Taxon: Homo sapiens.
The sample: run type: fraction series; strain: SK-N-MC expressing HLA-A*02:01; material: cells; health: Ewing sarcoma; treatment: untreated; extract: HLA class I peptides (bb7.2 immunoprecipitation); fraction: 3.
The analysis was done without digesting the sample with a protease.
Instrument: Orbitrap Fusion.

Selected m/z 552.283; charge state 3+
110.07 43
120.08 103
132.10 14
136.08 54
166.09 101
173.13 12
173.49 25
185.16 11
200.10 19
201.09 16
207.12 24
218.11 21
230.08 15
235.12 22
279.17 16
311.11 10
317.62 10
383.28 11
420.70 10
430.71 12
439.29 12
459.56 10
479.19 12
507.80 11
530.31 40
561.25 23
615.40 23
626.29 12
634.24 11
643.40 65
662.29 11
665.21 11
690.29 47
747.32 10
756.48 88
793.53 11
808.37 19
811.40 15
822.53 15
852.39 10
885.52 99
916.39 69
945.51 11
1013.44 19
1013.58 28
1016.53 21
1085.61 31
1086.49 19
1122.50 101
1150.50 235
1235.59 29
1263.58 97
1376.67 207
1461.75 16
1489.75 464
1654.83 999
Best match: YM[Oxidation]IHEPEPHILLF
How sure: 99%
Elemental formula: C79H115N17O20S
Monoisotopic mass: 1653.8225 Da
Intensity explained: 79%
Bond coverage: 9 of 12
Neutral mass: 1653.827 Da
Residues the ladder does not order: Y1-M2, I3-H4, P6-E7
Identified fragments: 1654.83 -> p | 1489.75 -> b12 | 1150.50 -> b9 | 1376.67 -> b11 | 120.08 -> imm. F | 166.09 -> y1 | 1122.50 -> a9 | 1263.58 -> b10 | 916.39 -> b7 | 136.08 -> imm. Y | 690.29 -> b5 | 110.07 -> imm. H | 1235.59 -> a10 | 207.12 -> int PH-CO | 561.25 -> b4 | 235.12 -> int PH | 1013.44 -> b8 | 1461.75 -> a12 | 279.17 -> y2 | 626.29 -> b5-CH4SO | 662.29 -> a5 | 311.11 -> b2 | 852.39 -> b7-CH4SO